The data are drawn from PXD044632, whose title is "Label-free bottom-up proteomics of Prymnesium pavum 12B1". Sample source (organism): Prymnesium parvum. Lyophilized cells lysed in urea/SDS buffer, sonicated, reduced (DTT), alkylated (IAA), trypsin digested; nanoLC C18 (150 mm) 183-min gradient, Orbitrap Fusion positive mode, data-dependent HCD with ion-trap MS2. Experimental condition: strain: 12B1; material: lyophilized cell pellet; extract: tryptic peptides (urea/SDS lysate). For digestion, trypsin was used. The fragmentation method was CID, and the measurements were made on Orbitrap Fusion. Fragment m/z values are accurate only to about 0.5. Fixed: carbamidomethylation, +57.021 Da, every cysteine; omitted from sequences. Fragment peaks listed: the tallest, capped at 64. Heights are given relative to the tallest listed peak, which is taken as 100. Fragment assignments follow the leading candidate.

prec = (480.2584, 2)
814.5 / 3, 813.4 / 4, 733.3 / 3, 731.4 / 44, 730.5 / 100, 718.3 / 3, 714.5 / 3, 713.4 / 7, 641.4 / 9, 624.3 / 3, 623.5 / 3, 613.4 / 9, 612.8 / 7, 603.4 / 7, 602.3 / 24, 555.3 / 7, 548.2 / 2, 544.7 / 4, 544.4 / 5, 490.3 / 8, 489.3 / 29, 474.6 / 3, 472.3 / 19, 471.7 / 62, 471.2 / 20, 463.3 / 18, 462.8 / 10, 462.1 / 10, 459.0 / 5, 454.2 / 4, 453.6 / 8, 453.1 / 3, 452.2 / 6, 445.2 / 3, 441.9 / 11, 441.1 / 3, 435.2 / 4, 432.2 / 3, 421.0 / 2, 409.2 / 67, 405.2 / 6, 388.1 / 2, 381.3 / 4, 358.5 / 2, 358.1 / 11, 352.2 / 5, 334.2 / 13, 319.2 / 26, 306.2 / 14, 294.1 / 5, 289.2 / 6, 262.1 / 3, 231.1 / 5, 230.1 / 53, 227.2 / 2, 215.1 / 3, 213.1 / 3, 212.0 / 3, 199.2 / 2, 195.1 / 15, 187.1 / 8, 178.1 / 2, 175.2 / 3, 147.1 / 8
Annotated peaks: 147.1: y1; 212.0: b2-H2O; 213.1: b2-NH3; 230.1: b2; 262.1: y2; 319.2: y3; 358.1: b3; 432.2: y4; 454.2: b4-NH3; 489.3: y5; 490.3: y5+i; 602.3: y6; 603.4: y6+i; 613.4: a6; 624.3: b6-NH3; 641.4: b6; 713.4: y7-NH3; 714.5: y7-NH3+i; 730.5: y7; 731.4: y7+i; 813.4: b8
Best match: TQQLGIGDK
Confidence: 99%
Next best: -
Chemical formula: C40H70N12O15; Explained intensity: 48%; Source protein: Zeta-carotene desaturase, chloroplastic/chromoplastic (AB1Y20_017035, A0AB34IC97); Protein's organism: Prymnesium parvum; Measured neutral mass: 958.502 Da